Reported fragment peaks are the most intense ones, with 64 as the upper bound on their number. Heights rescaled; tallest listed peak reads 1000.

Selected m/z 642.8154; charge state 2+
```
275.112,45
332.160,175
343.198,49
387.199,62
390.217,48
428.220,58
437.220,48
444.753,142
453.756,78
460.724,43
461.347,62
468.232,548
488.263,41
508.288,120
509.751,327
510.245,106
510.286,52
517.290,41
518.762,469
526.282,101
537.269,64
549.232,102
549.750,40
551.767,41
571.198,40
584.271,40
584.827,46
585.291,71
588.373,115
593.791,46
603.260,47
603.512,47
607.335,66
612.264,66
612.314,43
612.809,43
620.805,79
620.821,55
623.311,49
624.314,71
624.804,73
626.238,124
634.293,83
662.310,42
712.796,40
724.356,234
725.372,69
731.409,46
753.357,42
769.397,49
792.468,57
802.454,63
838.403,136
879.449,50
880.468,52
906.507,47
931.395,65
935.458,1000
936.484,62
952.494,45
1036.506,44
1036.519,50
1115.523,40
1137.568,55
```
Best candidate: FTTPNTDLGYR - 99%
Calculated monoisotopic mass: 1283.6146 Da; Precursor error: +1.3 ppm; Explained intensity: 53%; Backbone bonds with an ion: 7 of 10; Protein match: Methyltransferase type 11 domain-containing protein (NEF87_004355, A0ABY6HX13); Taxon: Candidatus Lokiarchaeum; Measured neutral mass: 1283.616 Da; Order taken from the database: L8-R11
Assignments: 332.160 b3-H2O | 468.232 y8²⁺ | 508.288 y4 | 509.751 y9-H2O²⁺ | 510.245 y9-NH3²⁺ | 518.762 y9²⁺ | 623.311 y5 | 634.293 prec-NH3²⁺ | 662.310 b6 | 724.356 y6 | 838.403 y7 | 935.458 y8 | 1036.506 y9 | 1137.568 y10

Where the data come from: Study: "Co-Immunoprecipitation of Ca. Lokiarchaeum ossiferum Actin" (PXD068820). The biological source of the sample is Candidatus Lokiarchaeum ossiferum. The sample: material: formaldehyde-crosslinked cell lysate; treatment: IgG beads (control); extract: immunoprecipitation, on-bead digest. The digestion used trypsin. Instrument for these spectra: timsTOF HT.